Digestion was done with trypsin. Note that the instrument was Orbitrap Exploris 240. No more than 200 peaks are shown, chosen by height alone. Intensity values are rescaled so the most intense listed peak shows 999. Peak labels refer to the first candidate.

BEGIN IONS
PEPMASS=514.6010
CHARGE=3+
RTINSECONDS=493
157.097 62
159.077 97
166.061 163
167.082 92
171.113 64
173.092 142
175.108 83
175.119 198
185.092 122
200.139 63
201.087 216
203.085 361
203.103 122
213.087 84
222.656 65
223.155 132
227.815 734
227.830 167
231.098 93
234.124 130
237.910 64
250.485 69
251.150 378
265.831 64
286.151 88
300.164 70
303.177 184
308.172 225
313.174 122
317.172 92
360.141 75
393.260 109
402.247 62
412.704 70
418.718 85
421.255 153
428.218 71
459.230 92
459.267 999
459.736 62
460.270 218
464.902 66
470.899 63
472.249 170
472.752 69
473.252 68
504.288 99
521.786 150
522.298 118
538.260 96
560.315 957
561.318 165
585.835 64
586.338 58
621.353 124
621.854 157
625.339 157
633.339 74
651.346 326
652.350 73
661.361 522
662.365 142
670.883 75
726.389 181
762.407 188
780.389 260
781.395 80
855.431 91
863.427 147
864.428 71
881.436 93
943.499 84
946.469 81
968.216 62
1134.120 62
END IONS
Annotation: {"459.267": "y_4", "560.315": "y_5", "661.361": "y_6", "251.150": "b_2", "651.346": "b_6", "780.389": "b_7", "308.172": "b_3", "460.270": "y_4 13C", "175.119": "y_1", "762.407": "y_7", "303.177": "y_2", "561.318": "y_5 13C", "421.255": "b_4", "863.427": "b_8-H2O", "662.365": "y_6 13C", "223.155": "a_2", "203.103": "int(TT)", "185.092": "int(TT-H2O)", "522.298": "b_5", "393.260": "a_4", "504.288": "b_5-H2O", "159.077": "int(TG)", "231.098": "int(TE)", "881.436": "b_8", "317.172": "b_6-H2O 2+", "286.151": "y_2-NH3", "213.087": "int(TE-H2O)", "175.108": "int(TT-CO)", "781.395": "b_7 13C", "360.141": "int(TEE)", "633.339": "b_6-H2O", "652.350": "b_6 13C", "864.428": "b_8-H2O 13C", "171.113": "int(GI)", "402.247": "y_3", "157.097": "int(GV)"}
Rank 1: IHGITEETTTGVQR (secure)
Modifications: none
Monoisotopic mass: 1540.7845 Da
Error: -2.2 ppm
Explained intensity: 59%
Order not shown by the fragments: I1-H2